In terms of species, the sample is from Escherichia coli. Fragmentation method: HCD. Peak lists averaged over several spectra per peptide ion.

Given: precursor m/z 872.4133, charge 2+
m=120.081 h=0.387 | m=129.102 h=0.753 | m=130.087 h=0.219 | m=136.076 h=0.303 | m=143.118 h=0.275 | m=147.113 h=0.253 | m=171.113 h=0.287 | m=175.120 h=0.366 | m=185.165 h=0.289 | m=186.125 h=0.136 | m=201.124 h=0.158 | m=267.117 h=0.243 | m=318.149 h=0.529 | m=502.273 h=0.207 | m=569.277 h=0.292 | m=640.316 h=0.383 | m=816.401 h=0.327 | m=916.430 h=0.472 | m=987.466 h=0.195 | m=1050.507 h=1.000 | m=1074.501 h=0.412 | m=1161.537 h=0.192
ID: GLM(ox)FTQPNQAAGYMAK
Conf.: 0.90
Modified residues: oxidation on M3
Elemental formula: C76H118N20O23S2
Monoisotopic mass: 1742.8120 Da
Peak identities:
  147.113 y1
  569.277 y5
  640.316 y6
  1050.507 y10
  171.113 b2
  318.149 b3
  129.102 y1-H2O
  130.087 y1-NH3
  201.124 y2-NH3
  1161.537 y11-NH3
  502.273 b5-CH4SO
  143.118 a2
  120.081 imm. F
  136.076 imm. Y